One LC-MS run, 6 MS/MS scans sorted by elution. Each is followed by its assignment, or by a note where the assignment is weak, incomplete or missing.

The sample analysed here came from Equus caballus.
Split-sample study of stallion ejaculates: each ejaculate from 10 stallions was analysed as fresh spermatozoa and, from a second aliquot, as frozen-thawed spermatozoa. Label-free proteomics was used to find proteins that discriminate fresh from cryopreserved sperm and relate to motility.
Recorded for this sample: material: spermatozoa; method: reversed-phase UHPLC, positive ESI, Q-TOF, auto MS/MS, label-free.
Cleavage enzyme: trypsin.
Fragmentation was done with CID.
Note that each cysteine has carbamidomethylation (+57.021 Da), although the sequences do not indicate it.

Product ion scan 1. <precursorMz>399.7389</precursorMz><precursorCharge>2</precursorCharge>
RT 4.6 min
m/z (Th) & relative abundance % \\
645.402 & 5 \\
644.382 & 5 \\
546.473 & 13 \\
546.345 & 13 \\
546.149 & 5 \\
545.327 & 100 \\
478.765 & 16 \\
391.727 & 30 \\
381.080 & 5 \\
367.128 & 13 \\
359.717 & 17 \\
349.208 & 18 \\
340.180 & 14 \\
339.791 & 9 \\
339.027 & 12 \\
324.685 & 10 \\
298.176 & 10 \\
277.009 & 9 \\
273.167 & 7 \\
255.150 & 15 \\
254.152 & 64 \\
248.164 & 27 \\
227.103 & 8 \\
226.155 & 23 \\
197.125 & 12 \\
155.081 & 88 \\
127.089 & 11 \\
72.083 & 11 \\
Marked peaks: y2 +TK 248.16, y3 +T 349.21, y5 +PV 545.33, y5++ 273.17, b2 +GP 155.08, b3 +V 254.15, a3 226.16, int. PVT 298.18
Best match: GPVPVTTK
How sure: 0.80

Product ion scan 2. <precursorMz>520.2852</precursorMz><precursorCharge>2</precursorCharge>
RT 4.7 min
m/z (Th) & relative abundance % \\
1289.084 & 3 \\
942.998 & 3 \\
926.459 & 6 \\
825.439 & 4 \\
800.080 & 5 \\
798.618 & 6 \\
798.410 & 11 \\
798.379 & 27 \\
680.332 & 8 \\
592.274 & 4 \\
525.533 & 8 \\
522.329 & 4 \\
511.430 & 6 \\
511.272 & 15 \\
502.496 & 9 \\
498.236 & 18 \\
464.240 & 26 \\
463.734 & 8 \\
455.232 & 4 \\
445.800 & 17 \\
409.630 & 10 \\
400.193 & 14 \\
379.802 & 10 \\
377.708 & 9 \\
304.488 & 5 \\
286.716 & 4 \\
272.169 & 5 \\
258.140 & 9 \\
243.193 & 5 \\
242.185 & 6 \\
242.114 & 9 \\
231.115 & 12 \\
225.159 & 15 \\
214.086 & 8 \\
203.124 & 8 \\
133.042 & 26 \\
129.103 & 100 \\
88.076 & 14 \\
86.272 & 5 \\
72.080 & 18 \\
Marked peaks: nothing assigned
Best match: no confident match

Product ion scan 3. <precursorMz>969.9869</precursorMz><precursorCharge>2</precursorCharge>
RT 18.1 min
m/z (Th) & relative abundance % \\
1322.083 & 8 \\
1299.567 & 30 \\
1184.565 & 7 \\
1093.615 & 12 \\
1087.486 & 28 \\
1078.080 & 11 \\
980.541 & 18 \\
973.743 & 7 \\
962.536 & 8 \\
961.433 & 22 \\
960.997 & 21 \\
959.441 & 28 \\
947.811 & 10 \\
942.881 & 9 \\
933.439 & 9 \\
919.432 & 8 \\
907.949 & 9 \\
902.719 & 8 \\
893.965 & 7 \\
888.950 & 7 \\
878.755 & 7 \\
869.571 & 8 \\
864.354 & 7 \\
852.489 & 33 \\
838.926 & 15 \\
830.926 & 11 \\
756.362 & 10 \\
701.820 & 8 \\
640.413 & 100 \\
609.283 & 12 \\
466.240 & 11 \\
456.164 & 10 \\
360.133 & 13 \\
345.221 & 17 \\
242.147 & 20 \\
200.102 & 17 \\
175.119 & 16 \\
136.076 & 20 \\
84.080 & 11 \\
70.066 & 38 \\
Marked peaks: y1 +R 175.12, y3 +GL 345.22, y6 +PVV 640.41, y8 +PD 852.49, y9 +Q 980.54, y10 +L 1093.62, y15++ 838.93, b8 959.44, b9 +Q 1087.49, b10 +P 1184.57, b11 +D 1299.57, y9-H2O 962.54, prec-H2O++ 961.00, int. QA 200.10, int. LQ 242.15, int. QAC 360.13, int. ACSH 456.16, int. SHLQ 466.24, imm(P) 70.07, imm(Y) 136.08
Best match: YVQACSHLQPDPVVGLR
How sure: 0.99
Elemental formula: C85H135N25O25S | From protein: Sperm acrosome developmental regulator (TSC22D4, A0A3Q2GUM4) | Protein's organism: Equus caballus | Residues whose order the peaks leave open: Y1-V2, Q3-H7, P12-V14, G15-L16

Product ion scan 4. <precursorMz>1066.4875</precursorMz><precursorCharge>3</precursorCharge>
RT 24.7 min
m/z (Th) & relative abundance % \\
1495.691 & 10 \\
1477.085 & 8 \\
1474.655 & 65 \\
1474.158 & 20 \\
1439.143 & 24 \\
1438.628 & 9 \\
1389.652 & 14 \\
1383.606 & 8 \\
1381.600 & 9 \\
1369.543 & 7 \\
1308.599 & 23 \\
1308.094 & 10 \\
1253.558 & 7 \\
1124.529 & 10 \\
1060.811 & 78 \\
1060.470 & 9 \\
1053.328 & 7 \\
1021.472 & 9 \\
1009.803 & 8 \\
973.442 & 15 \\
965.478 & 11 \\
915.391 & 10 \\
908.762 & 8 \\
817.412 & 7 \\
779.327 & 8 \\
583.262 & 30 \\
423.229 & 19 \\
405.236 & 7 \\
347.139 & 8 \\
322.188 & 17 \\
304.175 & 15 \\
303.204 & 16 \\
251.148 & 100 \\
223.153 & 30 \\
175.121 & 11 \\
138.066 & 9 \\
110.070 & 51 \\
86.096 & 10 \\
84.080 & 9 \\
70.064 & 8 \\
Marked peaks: y1 +R 175.12, y7 817.41, y9 +CF 1124.53, y11 +EQ 1381.60, y21++ 1308.09, y23++ +TC 1438.63, y24++ +A 1474.16, b2 +HL 251.15, b3 +A 322.19, b4 +T 423.23, b5 +C 583.26, b16++ 973.44, b3-H2O 304.18, b13-H2O++ 779.33, b24-H2O++ 1439.14, a2 223.15, prec-H2O+++ 1060.47, prec-NH3+++ 1060.81, imm(P) 70.06, imm(K-NH3) 84.08, imm(L/I) 86.10, imm(H) 110.07, y21++ 13C 1308.60, y24++ 13C 1474.66
Best match: HLATCPLCDFCSLKLEQCFSEANLQR
How sure: 0.90
Elemental formula: C135H213N39O43S4 | From protein: Acrosin-binding protein (ACRBP, A0A9L0R2I4) | Protein's organism: Equus caballus | Residues whose order the peaks leave open: H1-L2, P6-L15, C18-F19, S20-Q25

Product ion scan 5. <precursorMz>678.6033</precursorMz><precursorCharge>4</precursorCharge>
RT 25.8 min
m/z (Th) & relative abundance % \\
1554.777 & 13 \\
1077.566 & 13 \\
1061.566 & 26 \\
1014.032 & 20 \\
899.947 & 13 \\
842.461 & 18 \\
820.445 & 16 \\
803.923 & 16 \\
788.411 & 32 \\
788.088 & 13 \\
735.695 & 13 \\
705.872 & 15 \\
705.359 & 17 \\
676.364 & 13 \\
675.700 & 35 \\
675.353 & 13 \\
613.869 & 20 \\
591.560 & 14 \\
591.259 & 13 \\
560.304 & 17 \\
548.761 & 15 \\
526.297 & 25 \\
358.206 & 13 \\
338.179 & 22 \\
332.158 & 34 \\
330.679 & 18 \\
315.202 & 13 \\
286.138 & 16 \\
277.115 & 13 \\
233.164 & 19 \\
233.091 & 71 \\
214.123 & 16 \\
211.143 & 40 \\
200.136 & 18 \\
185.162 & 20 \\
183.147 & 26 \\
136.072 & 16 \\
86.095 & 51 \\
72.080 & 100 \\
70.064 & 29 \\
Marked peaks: y2 +YR 338.18, y9++ 548.76, y12++ +LLS 705.36, b5 560.30, b7 +FI 820.45, b2-H2O 233.09, b3-H2O 332.16, int. PL-CO 183.15, int. PL 211.14, int. IDG 286.14, int. PLF 358.21, imm(P) 70.06, imm(V) 72.08, imm(L/I) 86.10, imm(Y) 136.07
Best match: YSVPLFIDGNPVLLSHHNVVGDYR
How sure: 0.90
Elemental formula: C125H187N33O35 | From protein: F-actin-capping protein subunit alpha (LOC111773936, A0A3Q2HB92) | Protein's organism: Equus caballus | Residues whose order the peaks leave open: Y1-L5, F6-I7, D8-V12, L13-S15, H16-D22, Y23-R24

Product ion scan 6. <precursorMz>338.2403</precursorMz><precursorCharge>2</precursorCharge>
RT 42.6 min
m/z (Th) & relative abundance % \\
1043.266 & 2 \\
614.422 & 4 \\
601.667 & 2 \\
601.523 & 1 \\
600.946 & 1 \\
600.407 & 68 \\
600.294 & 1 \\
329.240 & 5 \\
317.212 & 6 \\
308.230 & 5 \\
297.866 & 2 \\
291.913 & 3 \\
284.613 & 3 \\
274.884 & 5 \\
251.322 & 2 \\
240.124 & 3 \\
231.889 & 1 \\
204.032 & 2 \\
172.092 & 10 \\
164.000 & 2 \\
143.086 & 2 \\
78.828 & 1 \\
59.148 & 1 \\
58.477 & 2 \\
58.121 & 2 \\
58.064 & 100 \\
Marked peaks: nothing assigned
Best match: none found